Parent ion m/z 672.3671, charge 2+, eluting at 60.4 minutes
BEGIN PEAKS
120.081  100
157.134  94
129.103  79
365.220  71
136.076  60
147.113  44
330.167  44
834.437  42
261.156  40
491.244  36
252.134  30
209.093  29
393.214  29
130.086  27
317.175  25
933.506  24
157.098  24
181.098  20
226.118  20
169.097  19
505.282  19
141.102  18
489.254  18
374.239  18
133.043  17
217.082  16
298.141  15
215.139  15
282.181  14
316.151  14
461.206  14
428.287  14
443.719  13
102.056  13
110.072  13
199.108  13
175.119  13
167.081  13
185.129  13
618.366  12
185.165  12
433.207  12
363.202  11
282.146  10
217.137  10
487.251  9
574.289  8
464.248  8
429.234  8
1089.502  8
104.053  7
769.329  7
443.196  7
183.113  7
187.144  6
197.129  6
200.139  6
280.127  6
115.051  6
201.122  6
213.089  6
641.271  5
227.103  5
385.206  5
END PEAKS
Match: EPAIVSELMLNK
Est. probability: 0.99
Competing matches: -
PTMs: none; Formula: C59H102N14O19S; Theoretical neutral mass: 1342.7166 Da; Error: +2.2 ppm; Bond coverage: 9 of 11; Source protein: ATP-grasp domain-containing protein (HMPREF9195_00278, A0AA87NN07); Location: 221-232; Order taken from the database: E1-P2, S6-E7
Identified fragments:
ion	m/z
y1-H2O	129.103
y1	147.113
int. SEL	330.167
y7	834.437
y2	261.156
b2-H2O	209.093
b4-H2O	393.214
y1-NH3	130.086
y8	933.506
y4	505.282
y3	374.239
b3	298.141
int. PAI	282.181
int. VSE	316.151
int. SELM	461.206
a1	102.056
a2	199.108
y5	618.366
int. IVSE	429.234
imm M	104.053
b3-H2O	280.127
b2	227.103

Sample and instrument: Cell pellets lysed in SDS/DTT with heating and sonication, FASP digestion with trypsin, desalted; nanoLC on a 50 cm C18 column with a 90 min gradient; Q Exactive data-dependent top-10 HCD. Recorded for this sample: material: cell pellet. Proteins were subjected to digestion with trypsin. MS used: Q Exactive.